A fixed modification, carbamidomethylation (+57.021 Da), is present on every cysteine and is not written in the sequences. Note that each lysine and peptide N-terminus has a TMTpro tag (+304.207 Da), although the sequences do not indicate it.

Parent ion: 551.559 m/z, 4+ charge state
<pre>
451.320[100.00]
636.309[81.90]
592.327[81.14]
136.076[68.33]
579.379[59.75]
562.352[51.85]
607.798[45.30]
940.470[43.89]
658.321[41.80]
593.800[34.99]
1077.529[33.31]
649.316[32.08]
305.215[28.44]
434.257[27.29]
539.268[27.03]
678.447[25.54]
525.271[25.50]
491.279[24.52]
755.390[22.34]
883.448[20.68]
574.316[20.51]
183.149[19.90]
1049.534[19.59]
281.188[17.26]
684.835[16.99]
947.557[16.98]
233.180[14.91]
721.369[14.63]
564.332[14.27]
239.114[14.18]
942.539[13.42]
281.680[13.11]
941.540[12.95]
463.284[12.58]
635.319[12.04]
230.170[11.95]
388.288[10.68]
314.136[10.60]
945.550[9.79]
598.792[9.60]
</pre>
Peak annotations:
136.076 → imm(Y)
239.114 → int HT
281.680 → y2-NH3++
305.215 → cleaved tag
434.257 → b1
451.320 → y1
463.284 → a2
491.279 → b2
539.268 → b7++
562.352 → y2-NH3
564.332 → a3
574.316 → b3-H2O
579.379 → y2
592.327 → b3
598.792 → b8-H2O++
607.798 → b8++
649.316 → b9-H2O++
658.321 → b9++
678.447 → y3
755.390 → b4
883.448 → b5
940.470 → b6
1049.534 → a7
1077.529 → b7
Likeliest peptide: EGTYQGHHTPIVQK 99%
Modified residues: only the fixed ones
Molecular formula: C86[13C]14H157N23[15N]4O28
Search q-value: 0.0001
Neutral mass: 2202.207 Da
Residues whose order the peaks leave open: P10-I11

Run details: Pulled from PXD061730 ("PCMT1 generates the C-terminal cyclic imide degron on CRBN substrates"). Species in the dataset: Homo sapiens and Mus musculus. Sample conditions: run type: fraction series; material: hippocampus; tmt channels: wild type and Crbn knockout mice (4 each); fraction: 7. Cleaved with trypsin. Acquisition: HCD on Orbitrap Eclipse.